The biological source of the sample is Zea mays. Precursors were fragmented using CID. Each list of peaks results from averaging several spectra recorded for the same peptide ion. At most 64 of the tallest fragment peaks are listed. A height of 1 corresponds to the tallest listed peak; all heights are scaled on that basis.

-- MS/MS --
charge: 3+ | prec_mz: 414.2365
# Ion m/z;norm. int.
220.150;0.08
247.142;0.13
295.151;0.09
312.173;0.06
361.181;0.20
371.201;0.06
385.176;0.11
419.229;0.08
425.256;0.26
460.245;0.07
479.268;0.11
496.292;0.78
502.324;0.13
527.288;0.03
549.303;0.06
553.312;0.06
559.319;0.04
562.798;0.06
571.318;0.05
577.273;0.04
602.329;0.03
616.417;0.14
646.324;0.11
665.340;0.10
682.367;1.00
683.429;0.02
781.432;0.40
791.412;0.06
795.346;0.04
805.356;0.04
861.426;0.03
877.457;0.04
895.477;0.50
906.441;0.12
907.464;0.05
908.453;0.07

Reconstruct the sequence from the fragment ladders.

The precursor sits at m/z 414.2365 with charge 3+, so the neutral mass is 1239.688 Da.

Here is the y series, read from the C-terminus and starting from water plus a proton (19.018):
y2 312.173: +293.155 = maybe H + R; order not shown
y3 425.256: +113.083 = L/I
y4 496.292: +71.036 = A
y5 682.367: +186.075 = W
y6 781.432: +99.065 = V
y7 895.477: +114.045 = N
Last y -> MH+ (whole peptide): 345.22 = an unresolved gap

b ladder (N-terminus first), start = proton (1.007):
b2 247.142: +246.135 = maybe F + V; order not shown
b4 460.245: +213.103 = maybe G + R, or N + V; order not shown
b5 559.319: +99.074 = V

From b 247.142, y 895.477 and the neutral mass: 99.08 = V

Putting the steps together: {246.135}VNVWAL{293.155}. This is not a full sequence. Each L may be isoleucine.

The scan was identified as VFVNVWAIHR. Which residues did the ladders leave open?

246.135 = VF (calculated 246.137)
293.155 = HR (calculated 293.160)
Peptide mass: 1239.688 Da (calculated).

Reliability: near certain, 99%
Peak annotations: 247.142: b2, 295.151: y2-17, 312.173: y2, 361.181: internal FVN, 371.201: internal WAI, 425.256: y3, 460.245: b4, 479.268: y4-17, 496.292: y4, 559.319: b5, 562.798: y9-17^2+, 571.318: y9^2+, 665.340: y5-17, 682.367: y5, 781.432: y6, 895.477: y7